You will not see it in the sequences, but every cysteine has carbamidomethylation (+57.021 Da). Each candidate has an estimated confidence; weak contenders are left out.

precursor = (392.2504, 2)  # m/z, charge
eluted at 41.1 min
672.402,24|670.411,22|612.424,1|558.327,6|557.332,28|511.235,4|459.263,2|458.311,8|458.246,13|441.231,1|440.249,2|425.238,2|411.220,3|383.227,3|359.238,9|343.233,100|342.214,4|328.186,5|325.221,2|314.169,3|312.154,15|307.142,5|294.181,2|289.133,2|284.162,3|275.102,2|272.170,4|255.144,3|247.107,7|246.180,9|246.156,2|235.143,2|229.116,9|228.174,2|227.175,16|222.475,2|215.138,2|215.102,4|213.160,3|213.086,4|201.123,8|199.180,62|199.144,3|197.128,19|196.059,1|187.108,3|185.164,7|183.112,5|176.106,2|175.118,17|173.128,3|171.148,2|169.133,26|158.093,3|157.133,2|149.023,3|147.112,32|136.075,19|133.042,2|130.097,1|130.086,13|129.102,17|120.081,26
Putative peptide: LLVDPVK
Certainty: 95%
Mods: none
Molecular formula: C37H66N8O10
Calculated monoisotopic mass: 782.4902 Da
Mass error: -5.0 ppm
Share of listed intensity explained: 64%
Cleavages seen: 5 of 6
Neutral mass: 782.486 Da
Stretches of unproven order: V3-D4
Matched peaks:
672.402,24 unassigned|670.411,22 y6|612.424,1 unassigned|558.327,6 unassigned|557.332,28 y5|511.235,4 unassigned|459.263,2 unassigned|458.311,8 unassigned|458.246,13 unassigned|441.231,1 y4-NH3|440.249,2 y4-H2O|425.238,2 internal LVDP|411.220,3 internal VDPV|383.227,3 unassigned|359.238,9 unassigned|343.233,100 y3|342.214,4 unassigned|328.186,5 internal LVD|325.221,2 y3-H2O|314.169,3 unassigned|312.154,15 internal VDP|307.142,5 unassigned|294.181,2 unassigned|289.133,2 unassigned|284.162,3 unassigned|275.102,2 unassigned|272.170,4 unassigned|255.144,3 unassigned|247.107,7 unassigned|246.180,9 y2|246.156,2 unassigned|235.143,2 unassigned|229.116,9 unassigned|228.174,2 unassigned|227.175,16 b2|222.475,2 unassigned|215.138,2 unassigned|215.102,4 internal VD|213.160,3 internal LV|213.086,4 internal DP|201.123,8 unassigned|199.180,62 a2|199.144,3 unassigned|197.128,19 internal PV|196.059,1 unassigned|187.108,3 internal VD-CO|185.164,7 internal LV-CO|183.112,5 unassigned|176.106,2 unassigned|175.118,17 unassigned|173.128,3 unassigned|171.148,2 unassigned|169.133,26 internal PV-CO|158.093,3 unassigned|157.133,2 unassigned|149.023,3 unassigned|147.112,32 y1|136.075,19 unassigned|133.042,2 unassigned|130.097,1 unassigned|130.086,13 y1-NH3|129.102,17 y1-H2O|120.081,26 unassigned

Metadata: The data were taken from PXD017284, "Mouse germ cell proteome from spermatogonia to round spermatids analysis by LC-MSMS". Source species: Mus musculus. The peptides come from proteins digested with trypsin. Fragmentation was carried out by HCD, with Q Exactive HF as the instrument.